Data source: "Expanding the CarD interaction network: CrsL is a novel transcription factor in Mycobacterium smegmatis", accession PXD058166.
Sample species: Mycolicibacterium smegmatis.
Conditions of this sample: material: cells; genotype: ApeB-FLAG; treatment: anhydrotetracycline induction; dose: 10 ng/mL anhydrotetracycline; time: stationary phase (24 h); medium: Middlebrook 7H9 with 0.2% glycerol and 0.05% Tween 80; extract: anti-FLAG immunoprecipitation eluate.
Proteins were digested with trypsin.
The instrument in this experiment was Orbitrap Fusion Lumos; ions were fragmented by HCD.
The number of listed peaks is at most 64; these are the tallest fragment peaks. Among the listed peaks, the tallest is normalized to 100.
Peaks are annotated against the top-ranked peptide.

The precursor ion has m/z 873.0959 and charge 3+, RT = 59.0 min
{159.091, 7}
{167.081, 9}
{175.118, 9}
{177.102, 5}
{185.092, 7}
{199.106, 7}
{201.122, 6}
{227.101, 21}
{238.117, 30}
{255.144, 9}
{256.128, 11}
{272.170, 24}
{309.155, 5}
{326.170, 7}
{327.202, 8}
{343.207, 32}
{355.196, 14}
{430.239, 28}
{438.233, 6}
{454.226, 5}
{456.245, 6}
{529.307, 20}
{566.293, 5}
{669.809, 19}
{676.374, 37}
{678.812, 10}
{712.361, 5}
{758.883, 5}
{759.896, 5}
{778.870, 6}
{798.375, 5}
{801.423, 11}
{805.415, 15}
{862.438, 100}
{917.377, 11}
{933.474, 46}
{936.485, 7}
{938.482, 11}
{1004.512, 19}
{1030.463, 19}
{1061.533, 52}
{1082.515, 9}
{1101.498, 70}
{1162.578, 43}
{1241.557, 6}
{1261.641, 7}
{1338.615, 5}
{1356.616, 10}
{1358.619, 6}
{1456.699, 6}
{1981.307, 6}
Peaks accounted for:
175.118: y1 +R
272.170: y2 +P
343.207: y3 +A
430.239: y4 +S
529.307: y5 +V
676.374: y6 +F
805.415: y7 +E
862.438: y8 +G
933.474: y9 +A
1004.512: y10 +A
1061.533: y11 +G
1162.578: y12 +T
1261.641: y13 +V
758.883: y16(2+) +PSA
917.377: b8
1030.463: b9 +L
1101.498: b10 +A
1356.616: b13 +PSA
678.812: b13(2+)
778.870: b15(2+) +VT
255.144: y2-NH3
1338.615: b13-H2O
669.809: b13-H2O(2+)
798.375: b16-H2O(2+)
177.102: a2
167.081: int(PS-H2O)
185.092: int(PS)
201.122: int(VT)
238.117: int(APS-H2O)
256.128: int(APS)
355.196: int(PSAV)
456.245: int(PSAVT)
Call: GFDLMTHDLAPSAVTGAAGEFVSAPR
Estimated confidence: firm
Theoretical neutral mass: 2616.2642 Da | Error: +0.6 ppm | Share of listed intensity explained: 83% | Bonds covered: 16 of 25 | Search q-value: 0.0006 | Species: Mycolicibacterium smegmatis | Stretches of unproven order: G1-D8, P11-A13